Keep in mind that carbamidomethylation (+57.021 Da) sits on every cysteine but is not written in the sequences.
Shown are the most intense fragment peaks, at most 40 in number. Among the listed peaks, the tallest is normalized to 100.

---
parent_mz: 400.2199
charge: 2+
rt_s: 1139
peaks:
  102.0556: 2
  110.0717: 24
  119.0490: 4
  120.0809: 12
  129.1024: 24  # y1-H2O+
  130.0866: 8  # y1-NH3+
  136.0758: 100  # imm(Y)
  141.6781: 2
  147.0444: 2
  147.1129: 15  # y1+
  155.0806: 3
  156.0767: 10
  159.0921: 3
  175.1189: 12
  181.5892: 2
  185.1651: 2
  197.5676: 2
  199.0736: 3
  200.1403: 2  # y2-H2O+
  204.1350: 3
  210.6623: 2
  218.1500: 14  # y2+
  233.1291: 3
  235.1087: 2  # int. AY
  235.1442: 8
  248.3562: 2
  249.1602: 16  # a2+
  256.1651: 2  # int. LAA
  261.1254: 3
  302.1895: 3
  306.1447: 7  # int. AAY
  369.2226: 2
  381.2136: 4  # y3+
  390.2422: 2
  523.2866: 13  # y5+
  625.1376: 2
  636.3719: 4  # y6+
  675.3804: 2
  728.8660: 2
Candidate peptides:
1) YLAAYAK | 99%
Modifications: none
Molecular formula: C39H58N8O10
Error: -2.9 ppm
Explained intensity: 65%
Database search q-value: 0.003
Protein match: Uncharacterized protein (PTTT1_LOCUS32942, A0A8J9T9E1)
Position in protein: 247-253
Protein's organism: Phaeodactylum tricornutum
Precursor neutral mass: 798.425 Da
Stretches of unproven order: none

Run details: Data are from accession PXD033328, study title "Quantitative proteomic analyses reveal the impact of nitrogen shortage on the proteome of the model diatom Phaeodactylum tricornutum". The sample was taken from Phaeodactylum tricornutum. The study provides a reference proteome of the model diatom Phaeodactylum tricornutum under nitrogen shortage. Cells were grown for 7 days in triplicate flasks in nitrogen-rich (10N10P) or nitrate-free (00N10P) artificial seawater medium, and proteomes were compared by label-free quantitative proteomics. The sample: strain: Pt1 CCMP2561; material: cells; time: 7 days. Cleaved with trypsin. Tandem mass spectra were obtained on Q Exactive HF by means of HCD fragmentation.